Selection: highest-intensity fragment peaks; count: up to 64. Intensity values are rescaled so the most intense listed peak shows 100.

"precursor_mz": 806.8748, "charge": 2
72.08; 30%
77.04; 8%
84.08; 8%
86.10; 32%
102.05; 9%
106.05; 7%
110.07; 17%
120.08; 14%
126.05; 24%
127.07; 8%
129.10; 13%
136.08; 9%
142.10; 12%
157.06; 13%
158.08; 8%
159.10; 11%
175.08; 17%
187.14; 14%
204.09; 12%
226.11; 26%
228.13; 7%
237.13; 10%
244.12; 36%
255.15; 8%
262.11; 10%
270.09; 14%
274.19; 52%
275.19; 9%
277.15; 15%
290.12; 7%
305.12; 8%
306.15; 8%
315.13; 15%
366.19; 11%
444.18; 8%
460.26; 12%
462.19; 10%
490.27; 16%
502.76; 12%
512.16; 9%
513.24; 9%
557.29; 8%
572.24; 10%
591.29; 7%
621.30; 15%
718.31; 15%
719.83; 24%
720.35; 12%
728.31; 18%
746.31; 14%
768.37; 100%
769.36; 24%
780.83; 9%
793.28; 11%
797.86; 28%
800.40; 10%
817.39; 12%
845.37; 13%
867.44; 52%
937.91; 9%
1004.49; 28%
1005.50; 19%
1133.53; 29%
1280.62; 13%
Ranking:
1. SSSAFEHVFMSEVR (99%)
Calculated monoisotopic mass: 1611.7351 Da; Explained intensity: 60%; Protein: LOW QUALITY PROTEIN: chromatin modification-related protein eaf-1 (LOC102655712, A0A7M7MPQ5); Residues: 1125-1138; Organism: Apis mellifera; Precursor neutral mass: 1611.735 Da; Cleavage: one end was not made by the enzyme; Order not fixed by the main ion series: S11-E12
Interpreted peaks: 72.08 is Imm-V, 110.07 is Imm-H, 120.08 is Imm-F, 157.06 is b2-H2O+, 237.13 is HV internal, 262.11 is b3+, 274.19 is y2+, 306.15 is SAF internal, 315.13 is b4-H2O+, 462.19 is b5-H2O+, 490.27 is y4+, 502.76 is y8++, 513.24 is FEHV internal, 621.30 is y5+, 718.31 is a7+, 719.83 is b13++, 720.35 is b13++ isotope, 728.31 is b7-H2O+, 746.31 is b7+, 768.37 is y6+, 769.36 is y6+ isotope, 797.86 is parent-H2O++, 817.39 is a8+, 845.37 is b8+, 867.44 is y7+, 1004.49 is y8+, 1005.50 is y8+ isotope, 1133.53 is y9+, 1280.62 is y10+

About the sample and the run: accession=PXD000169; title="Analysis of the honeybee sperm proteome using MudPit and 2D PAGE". Sampled organism(s): Apis mellifera. Conditions of this sample: material: sperm; time: adult male, 2-3 weeks after emergence; method: MudPIT, strong cation exchange then C18, Agilent QTOF. The enzyme used for digestion was trypsin.